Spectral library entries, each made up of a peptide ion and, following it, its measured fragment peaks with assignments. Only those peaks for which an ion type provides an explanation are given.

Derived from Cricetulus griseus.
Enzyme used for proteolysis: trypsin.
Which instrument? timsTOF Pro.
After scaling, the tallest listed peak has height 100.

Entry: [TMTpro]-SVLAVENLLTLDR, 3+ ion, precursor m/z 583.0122
(309.186, 21) (y5(2+)) / (392.250, 9) (b1) / (491.315, 31) (b2) / (504.277, 33) (y4) / (604.392, 49) (b3) / (617.358, 19) (y5) / (675.432, 100) (b4) / (844.488, 8) (y7) /
(973.530, 11) (y8)
Confidence in the match: confident, 99%

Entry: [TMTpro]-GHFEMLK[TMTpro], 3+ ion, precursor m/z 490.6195
(110.072, 80) (imm(H)) / (120.082, 100) (imm(F)) / (305.215, 3) (tag ion) / (334.240, 3) (a1) / (362.235, 20) (b1) / (451.318, 3) (y1) / (471.299, 11) (a2) / (499.292, 15) (b2) /
(564.399, 2) (y2) / (646.359, 2) (b3)
Confidence in the match: fairly confident, 95%

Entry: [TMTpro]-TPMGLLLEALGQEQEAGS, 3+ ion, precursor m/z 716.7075
(101.072, 6) (imm(Q)) / (106.050, 12) (y1) / (145.062, 20) (y2-H2O) / (163.073, 8) (y2) / (406.262, 21) (b1) / (634.355, 9) (b3) / (663.385, 3) (a4) / (691.375, 94) (b4) /
(776.461, 15) (a5) / (804.460, 100) (b5) / (917.544, 62) (b6) / (1030.618, 13) (b7) / (1159.660, 6) (b8)
Confidence in the match: confident, 99%

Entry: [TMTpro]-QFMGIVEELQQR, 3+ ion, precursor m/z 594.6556
(120.080, 100) (imm(F)) / (433.273, 33) (b1) / (544.322, 8) (y4) / (552.345, 11) (a2) / (580.339, 46) (b2) / (673.359, 16) (y5) / (683.382, 8) (a3) / (711.383, 8) (b3) /
(768.401, 61) (b4) / (784.394, 6) (y6-H2O) / (802.402, 53) (y6) / (881.478, 8) (b5) / (901.469, 21) (y7)
Confidence in the match: confident, 99%

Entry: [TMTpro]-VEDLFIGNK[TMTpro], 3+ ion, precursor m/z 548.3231
(120.082, 100) (imm(F)) / (404.286, 5) (b1) / (451.311, 2) (y1) / (505.324, 2) (a2) / (533.319, 3) (b2) / (542.320, 2) (precursor-H2O(3+)) / (565.356, 6) (y2) / (622.379, 16) (y3) /
(648.350, 59) (b3) / (733.437, 9) (a4) / (761.432, 29) (b4) / (908.501, 6) (b5)
Confidence in the match: confident, 99%